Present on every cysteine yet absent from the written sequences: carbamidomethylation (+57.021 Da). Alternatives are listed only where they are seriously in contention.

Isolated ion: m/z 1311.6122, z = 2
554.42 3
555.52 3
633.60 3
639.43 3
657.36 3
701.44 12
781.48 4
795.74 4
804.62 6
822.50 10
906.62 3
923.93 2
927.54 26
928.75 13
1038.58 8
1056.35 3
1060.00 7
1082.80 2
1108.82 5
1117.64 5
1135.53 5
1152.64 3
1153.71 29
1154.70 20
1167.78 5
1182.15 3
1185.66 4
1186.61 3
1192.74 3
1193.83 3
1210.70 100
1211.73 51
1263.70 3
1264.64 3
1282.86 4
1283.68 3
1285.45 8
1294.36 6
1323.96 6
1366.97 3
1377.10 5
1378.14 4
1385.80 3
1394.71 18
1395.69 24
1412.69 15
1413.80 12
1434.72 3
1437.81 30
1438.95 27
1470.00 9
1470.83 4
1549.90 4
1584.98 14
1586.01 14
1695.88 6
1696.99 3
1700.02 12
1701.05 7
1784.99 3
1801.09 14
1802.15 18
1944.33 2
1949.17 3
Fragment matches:
y4	554.42
b6-H2O	657.36
y5	701.44
b7-H2O	804.62
b7	822.50
y7	927.54
b9	1038.58
y9	1153.71
y9+i	1154.70
b10-H2O	1167.78
b10	1185.66
b10+i	1186.61
y10-H2O	1192.74
y10-NH3	1193.83
y10	1210.70
y10+i	1211.73
y11	1323.96
b12-H2O	1394.71
b12-NH3	1395.69
b12	1412.69
b12+i	1413.80
y12	1437.81
y12+i	1438.95
b13	1470.00
b13+i	1470.83
b14-NH3	1549.90
y13	1584.98
y13+i	1586.01
b15	1695.88
b15+i	1696.99
y14	1700.02
y14+i	1701.05
y15	1801.09
y15+i	1802.15
Suggested sequence: EMEDLGFTDFNLGPEPEFFLFK [secure, 99%]
Modified residues: none
Error: +2.4 ppm
Matched intensity: 81%
Bonds covered: 10 of 21
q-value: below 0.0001
Residues whose order the peaks leave open: E1-F7, P14-E15, P16-E17, F19-K22

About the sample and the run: The sample is from Staphylococcus aureus subsp. aureus str. Newman. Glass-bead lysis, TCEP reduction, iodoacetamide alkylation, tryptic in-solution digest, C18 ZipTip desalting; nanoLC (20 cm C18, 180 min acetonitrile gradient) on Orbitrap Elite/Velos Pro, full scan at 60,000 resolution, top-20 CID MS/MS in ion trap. For digestion, trypsin was used. The data were collected using CID fragmentation. Fragment tolerance: 0.5 m/z.